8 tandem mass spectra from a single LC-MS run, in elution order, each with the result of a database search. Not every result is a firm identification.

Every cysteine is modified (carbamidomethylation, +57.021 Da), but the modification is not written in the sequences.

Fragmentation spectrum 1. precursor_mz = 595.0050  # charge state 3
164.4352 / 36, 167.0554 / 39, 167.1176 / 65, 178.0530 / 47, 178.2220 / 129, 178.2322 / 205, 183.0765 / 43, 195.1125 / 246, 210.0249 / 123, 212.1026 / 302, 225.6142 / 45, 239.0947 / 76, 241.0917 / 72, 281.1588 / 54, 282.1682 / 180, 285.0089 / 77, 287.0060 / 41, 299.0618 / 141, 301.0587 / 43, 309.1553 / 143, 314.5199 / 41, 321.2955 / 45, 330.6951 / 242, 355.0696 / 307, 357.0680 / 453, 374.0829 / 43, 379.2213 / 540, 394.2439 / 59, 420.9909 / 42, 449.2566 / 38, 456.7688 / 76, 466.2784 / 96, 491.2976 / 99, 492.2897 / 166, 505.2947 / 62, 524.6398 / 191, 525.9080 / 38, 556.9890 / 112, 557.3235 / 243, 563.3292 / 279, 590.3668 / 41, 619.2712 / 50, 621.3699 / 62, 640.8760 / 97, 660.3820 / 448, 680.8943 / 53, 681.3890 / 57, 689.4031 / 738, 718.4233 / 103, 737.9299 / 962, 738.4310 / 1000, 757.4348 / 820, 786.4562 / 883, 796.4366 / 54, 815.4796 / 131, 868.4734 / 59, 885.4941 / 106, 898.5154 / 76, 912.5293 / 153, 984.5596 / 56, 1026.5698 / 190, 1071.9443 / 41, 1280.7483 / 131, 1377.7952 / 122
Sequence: GGPPPPPAKVQPPPPPPR
Confidence: very strong, 99%
Intensity explained: 73%
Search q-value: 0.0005
Source protein: Uncharacterized protein (A0A8W8K5F0)
Order taken from the database: P7-K9, P15-R18
Peak assignments:
internal-PP-CO 167.1176
internal-PP 195.1125
b3 212.1026
a4 281.1588
y5++ 282.1682
b4 309.1553
y6++ 330.6951
y7++ 379.2213
internal-PPAK 394.2439
y4 466.2784
internal-PPPAK 491.2976
y15+++ 524.6398
y16+++ 556.9890
y5 563.3292
internal-PPPAKV 590.3668
internal-PPAKVQ 621.3699
y12++ 640.8760
y6 660.3820
y13-NH3++ 680.8943
y13++ 689.4031
y14++ 737.9299
y14++ isotope 738.4310
y7 757.4348
y15++ 786.4562
b17-NH3++ 796.4366
y8-NH3 868.4734
y8 885.4941
b10 898.5154
y9 984.5596
b11 1026.5698
y12 1280.7483
y13 1377.7952

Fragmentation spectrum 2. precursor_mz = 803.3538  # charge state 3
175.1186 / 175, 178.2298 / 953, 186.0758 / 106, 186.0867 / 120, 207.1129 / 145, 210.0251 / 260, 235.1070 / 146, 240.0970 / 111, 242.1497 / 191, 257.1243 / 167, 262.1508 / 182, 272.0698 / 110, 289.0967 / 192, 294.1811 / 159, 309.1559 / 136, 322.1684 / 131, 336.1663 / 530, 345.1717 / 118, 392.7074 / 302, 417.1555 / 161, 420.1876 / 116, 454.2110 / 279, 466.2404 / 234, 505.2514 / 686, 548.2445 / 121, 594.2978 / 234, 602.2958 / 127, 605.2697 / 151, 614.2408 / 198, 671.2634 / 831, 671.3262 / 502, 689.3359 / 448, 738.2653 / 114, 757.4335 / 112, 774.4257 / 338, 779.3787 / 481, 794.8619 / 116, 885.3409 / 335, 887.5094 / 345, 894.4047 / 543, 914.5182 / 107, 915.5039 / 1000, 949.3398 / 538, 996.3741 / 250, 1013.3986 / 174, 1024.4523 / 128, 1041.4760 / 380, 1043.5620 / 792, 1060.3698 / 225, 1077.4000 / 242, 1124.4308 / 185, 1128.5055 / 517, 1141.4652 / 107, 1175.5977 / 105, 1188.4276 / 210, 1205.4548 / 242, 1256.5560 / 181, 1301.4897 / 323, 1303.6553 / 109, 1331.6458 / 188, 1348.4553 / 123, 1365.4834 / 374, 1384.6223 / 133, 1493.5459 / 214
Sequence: RYANPSLLQCQQMM[+15.9949]GCCFK
Confidence: moderate, 65%
Alternatives: RYANPSLLQCQQM[+15.9949]MGCCFK, very weak, 30%
Localization is not certain.
Peak assignments, taking the likeliest candidate:
internal-AN 186.0867
internal-YA-CO 207.1129
internal-YA 235.1070
internal-LQ 242.1497
internal-QQ 257.1243
internal-QC 289.0967
y2 294.1811
b6-H2O++ 336.1663
b6++ 345.1717
b7-H2O++ 392.7074
internal-QCQ 417.1555
y3 454.2110
b4 505.2514
y4 614.2408
y5 671.2634
b6-H2O 671.3262
b6 689.3359
y7-CH4SO 885.3409
a8 887.5094
b8 915.5039
y7 949.3398
y8-CH4SO 1013.3986
b9 1043.5620
y8-NH3 1060.3698
y8 1077.4000
y9-CH4SO 1141.4652
y9-NH3 1188.4276
y9 1205.4548
y10-CH4SO 1301.4897
a11 1303.6553
b11 1331.6458
y10-NH3 1348.4553
y10 1365.4834
y11 1493.5459

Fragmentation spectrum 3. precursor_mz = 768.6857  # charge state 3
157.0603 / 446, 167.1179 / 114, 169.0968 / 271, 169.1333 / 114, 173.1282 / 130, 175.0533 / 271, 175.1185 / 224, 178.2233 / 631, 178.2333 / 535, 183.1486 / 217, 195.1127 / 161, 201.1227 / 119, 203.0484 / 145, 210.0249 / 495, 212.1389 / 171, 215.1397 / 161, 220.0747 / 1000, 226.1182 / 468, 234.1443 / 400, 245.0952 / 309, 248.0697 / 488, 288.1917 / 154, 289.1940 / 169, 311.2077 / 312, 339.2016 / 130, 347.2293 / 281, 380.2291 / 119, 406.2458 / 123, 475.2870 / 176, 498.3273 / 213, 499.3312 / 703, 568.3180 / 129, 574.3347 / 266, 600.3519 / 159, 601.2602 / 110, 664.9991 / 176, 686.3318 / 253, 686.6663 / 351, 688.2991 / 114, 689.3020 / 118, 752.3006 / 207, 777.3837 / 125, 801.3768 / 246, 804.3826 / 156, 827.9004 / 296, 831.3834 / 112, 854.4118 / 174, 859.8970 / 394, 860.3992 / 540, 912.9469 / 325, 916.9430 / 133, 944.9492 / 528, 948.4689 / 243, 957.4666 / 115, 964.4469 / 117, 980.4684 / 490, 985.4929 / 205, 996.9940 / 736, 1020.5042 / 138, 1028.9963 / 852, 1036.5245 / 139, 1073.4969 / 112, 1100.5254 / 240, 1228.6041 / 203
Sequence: CSPAGIGCCLKDYM[+15.9949]SLQLSK
Confidence: very strong, 99%
Intensity explained: 49%
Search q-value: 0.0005
Source protein: Uncharacterized protein (A0A8W8L0A8)
Order taken from the database: C1-S2, G5-I6, C8-K11, Y13-L16, S19-K20
Peak assignments:
a2 220.0747
internal-PAG 226.1182
y2 234.1443
b2 248.0697
internal-PAGI 339.2016
y3 347.2293
y4 475.2870
y18+++ 686.3318
y18+++ isotope 686.6663
y14-CH4SO++ 827.9004
y13++ 831.3834
y14++ 859.8970
y14++ isotope 860.3992
y16-CH4SO++ 912.9469
y16++ 944.9492
y17-CH4SO++ 948.4689
y17++ 980.4684
y8 985.4929
y18-CH4SO++ 996.9940
y18++ 1028.9963
y9-CH4SO 1036.5245
y9 1100.5254

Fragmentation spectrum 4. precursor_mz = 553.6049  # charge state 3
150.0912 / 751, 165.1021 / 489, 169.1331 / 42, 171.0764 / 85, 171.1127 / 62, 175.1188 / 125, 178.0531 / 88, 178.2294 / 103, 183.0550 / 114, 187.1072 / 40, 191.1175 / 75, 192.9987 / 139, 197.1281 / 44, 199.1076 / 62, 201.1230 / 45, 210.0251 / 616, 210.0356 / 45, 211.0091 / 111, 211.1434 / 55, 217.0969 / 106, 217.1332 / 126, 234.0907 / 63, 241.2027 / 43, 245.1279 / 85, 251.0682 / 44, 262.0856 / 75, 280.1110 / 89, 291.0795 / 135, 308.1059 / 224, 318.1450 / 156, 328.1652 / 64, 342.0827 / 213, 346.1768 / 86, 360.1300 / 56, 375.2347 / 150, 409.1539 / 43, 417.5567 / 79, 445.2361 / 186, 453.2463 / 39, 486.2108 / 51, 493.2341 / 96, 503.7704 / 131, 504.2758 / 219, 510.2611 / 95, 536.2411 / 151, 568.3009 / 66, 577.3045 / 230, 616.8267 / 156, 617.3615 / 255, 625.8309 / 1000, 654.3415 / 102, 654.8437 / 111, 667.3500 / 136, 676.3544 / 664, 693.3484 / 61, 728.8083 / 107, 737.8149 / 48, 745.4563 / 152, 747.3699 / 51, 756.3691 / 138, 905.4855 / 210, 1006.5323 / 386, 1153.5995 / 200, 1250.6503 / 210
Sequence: FCTPFTCKLESLR
Confidence: very strong, 99%
Intensity explained: 55%
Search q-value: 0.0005
Order taken from the database: S11-L12
Peak assignments:
internal-TP-CO 171.1127
y1 175.1188
internal-TP 199.1076
internal-SL 201.1230
internal-PF-CO 217.1332
internal-CT-CO 234.0907
internal-PF 245.1279
internal-CT 262.0856
a2 280.1110
b2 308.1059
internal-TPF-H2O 328.1652
internal-TPF 346.1768
y3 375.2347
b3 409.1539
y10+++ 417.5567
y7++ 453.2463
y8++ 503.7704
y4 504.2758
y9-H2O++ 568.3009
y9++ 577.3045
y10-H2O++ 616.8267
y5 617.3615
y10++ 625.8309
y11-H2O++ 667.3500
y11++ 676.3544
y6 745.4563
y12-H2O++ 747.3699
y12++ 756.3691
y7 905.4855
y8 1006.5323
y9 1153.5995
y10 1250.6503

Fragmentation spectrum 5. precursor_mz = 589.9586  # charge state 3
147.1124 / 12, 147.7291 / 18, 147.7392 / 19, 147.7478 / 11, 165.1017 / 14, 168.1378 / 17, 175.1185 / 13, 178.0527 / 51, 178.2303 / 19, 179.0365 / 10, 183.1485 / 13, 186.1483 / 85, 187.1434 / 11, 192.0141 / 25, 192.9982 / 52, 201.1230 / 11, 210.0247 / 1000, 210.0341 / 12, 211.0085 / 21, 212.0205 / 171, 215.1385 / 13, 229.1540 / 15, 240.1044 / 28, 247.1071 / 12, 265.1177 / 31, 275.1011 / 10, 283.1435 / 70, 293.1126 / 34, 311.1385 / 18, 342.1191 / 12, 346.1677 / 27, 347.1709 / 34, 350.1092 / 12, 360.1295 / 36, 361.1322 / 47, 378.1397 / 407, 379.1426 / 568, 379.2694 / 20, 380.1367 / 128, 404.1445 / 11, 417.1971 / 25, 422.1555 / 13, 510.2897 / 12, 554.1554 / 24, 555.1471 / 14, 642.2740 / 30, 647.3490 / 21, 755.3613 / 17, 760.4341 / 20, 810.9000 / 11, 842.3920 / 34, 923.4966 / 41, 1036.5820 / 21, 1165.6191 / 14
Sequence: FYEYEIYIHTVYK
Confidence: strong, 90%
Intensity explained: 7%
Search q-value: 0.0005
Source protein: NTR domain-containing protein (CGI_10016790, K1R2F2)
Order taken from the database: E3-Y4, T10-Y12
Peak assignments:
y1 147.1124
a2 283.1435
b2 311.1385
y4 510.2897
y5 647.3490
y6 760.4341
y12++ 810.9000
y7 923.4966
y8 1036.5820
y9 1165.6191

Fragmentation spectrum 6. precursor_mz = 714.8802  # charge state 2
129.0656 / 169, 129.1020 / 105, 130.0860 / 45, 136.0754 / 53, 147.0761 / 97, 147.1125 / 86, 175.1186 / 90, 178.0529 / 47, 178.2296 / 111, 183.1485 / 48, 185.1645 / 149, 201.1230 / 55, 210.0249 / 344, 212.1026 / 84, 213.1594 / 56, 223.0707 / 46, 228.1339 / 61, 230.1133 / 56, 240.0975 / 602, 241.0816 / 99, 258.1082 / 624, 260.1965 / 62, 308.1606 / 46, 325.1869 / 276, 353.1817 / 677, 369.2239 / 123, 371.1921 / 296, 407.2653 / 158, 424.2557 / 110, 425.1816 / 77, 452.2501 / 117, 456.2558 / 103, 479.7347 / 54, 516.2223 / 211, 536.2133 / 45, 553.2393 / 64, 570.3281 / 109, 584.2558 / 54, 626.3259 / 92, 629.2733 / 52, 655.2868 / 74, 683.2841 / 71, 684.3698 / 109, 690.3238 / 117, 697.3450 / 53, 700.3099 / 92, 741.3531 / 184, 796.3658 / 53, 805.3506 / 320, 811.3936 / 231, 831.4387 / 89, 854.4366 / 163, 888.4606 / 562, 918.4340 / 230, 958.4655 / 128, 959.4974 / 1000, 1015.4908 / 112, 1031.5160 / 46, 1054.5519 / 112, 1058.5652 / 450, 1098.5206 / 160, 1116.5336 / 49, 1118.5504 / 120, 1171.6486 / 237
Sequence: EQIVAGFNYFIK
Confidence: very strong, 99%
Intensity explained: 58%
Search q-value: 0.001
Order taken from the database: E1-Q2
Peak assignments:
internal-AG 129.0656
y1-H2O 129.1020
y1-NH3 130.0860
imm. Y 136.0754
y1 147.1125
internal-IV-CO 185.1645
internal-IV 213.1594
internal-VAG 228.1339
a2 230.1133
b2-H2O 240.0975
b2-NH3 241.0816
b2 258.1082
y2 260.1965
b3-H2O 353.1817
b3 371.1921
y3 407.2653
internal-FNY 425.1816
b4-H2O 452.2501
y4 570.3281
y5 684.3698
y6 831.4387
y7 888.4606
y8 959.4974
y9 1058.5652
y10 1171.6486

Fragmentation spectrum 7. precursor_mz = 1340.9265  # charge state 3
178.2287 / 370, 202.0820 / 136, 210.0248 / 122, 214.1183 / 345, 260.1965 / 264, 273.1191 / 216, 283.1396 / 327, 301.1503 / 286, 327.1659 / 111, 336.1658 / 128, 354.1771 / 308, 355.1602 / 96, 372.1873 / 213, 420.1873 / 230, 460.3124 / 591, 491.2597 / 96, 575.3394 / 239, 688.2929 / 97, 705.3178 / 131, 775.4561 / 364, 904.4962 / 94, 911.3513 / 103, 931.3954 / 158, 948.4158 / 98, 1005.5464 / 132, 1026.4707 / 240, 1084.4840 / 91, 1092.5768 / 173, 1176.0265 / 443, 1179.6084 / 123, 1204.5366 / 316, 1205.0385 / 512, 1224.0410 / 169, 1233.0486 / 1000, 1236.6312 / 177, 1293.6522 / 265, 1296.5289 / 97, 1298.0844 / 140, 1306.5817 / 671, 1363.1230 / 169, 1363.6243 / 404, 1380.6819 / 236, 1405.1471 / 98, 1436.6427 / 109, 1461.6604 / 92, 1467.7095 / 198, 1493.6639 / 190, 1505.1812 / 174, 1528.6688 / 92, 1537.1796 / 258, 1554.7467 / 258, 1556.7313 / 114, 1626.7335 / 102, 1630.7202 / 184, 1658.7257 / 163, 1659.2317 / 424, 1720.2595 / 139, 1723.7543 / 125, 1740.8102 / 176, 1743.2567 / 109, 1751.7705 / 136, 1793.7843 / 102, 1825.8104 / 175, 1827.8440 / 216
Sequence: VNSAFGEGWSNM[+15.9949]LFGGPSDSHSGESSSGGSSTESLDSILK
Confidence: very strong, 99%
Intensity explained: 85%
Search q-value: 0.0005
Order taken from the database: V1-N2, G6-E7, G8-W9, P17-D19, S20-H21, G23-E24, S34-L35, S37-I38, L39-K40
Peak assignments:
internal-NS 202.0820
b2 214.1183
y2 260.1965
internal-NSA 273.1191
b3-H2O 283.1396
b3 301.1503
b4-H2O 354.1771
b4-NH3 355.1602
b4 372.1873
internal-NSAF 420.1873
y4 460.3124
y5 575.3394
b7-NH3 688.2929
b7 705.3178
y7 775.4561
y8 904.4962
b9-NH3 931.3954
b9 948.4158
y9 1005.5464
y21++ 1026.4707
y10 1092.5768
y24++ 1176.0265
y11 1179.6084
y25++ 1204.5366
y25++ isotope 1205.0385
y26-H2O++ 1224.0410
y26++ 1233.0486
y12 1236.6312
y13 1293.6522
b12 1296.5289
y27++ 1306.5817
y28++ 1363.1230
y28++ isotope 1363.6243
y14 1380.6819
y29++ 1436.6427
y30-CH4SO++ 1461.6604
y15 1467.7095
y30++ 1493.6639
y31-CH4SO++ 1505.1812
y31-NH3++ 1528.6688
y31++ 1537.1796
y16 1554.7467
y33-CH4SO++ 1626.7335
y33++ 1658.7257
y33++ isotope 1659.2317
y18 1740.8102
y35-NH3++ 1743.2567
y35++ 1751.7705
y19 1827.8440

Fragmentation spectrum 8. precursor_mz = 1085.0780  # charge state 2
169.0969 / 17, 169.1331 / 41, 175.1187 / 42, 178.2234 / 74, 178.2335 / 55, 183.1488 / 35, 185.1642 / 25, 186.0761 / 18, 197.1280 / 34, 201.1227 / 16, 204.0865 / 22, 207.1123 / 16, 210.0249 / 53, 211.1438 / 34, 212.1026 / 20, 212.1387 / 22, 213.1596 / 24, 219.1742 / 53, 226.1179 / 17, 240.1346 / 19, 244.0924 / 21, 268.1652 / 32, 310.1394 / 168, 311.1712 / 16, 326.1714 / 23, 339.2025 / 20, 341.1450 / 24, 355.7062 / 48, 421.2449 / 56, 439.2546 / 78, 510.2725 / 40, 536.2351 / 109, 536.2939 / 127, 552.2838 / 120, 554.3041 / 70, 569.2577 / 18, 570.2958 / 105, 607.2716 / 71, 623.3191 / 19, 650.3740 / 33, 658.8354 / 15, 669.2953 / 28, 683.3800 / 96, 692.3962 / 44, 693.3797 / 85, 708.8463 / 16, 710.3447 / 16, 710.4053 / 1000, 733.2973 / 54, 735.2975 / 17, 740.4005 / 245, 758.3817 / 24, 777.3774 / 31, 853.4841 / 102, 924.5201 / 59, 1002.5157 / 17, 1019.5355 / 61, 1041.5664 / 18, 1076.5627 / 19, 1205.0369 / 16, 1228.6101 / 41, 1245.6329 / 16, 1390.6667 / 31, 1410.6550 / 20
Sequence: [-17.0265]-QLITMLGLAPEPPDPPAGGRR
Confidence: strong, 90%
Intensity explained: 70%
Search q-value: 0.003
Order taken from the database: Q1-T4, P10-E11, P12-D14, P15-R20
Peak assignments:
internal-AP 169.0969
y1 175.1187
a2 197.1280
b2-H2O 207.1123
internal-PAG 226.1179
internal-PPD 310.1394
internal-GLAP 339.2025
b4-H2O 421.2449
b4 439.2546
y10++ 510.2725
internal-PEPPD 536.2351
internal-PPAGGR 536.2939
b5-H2O 552.2838
b5 570.2958
y12++ 623.3191
y13++ 658.8354
b6 683.3800
y7-NH3 693.3797
y7 710.4053
b7 740.4005
b8 853.4841
b9 924.5201
y10-NH3 1002.5157
y10 1019.5355
prec-NH3++ 1076.5627
y12-NH3 1228.6101
y12 1245.6329

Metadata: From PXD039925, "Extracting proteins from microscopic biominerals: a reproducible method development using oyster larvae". Derived from Magallana hongkongensis. Sample conditions: material: larval shell; time: larva. The protease here was trypsin. Recorded with HCD fragmentation (instrument: Orbitrap Fusion Lumos).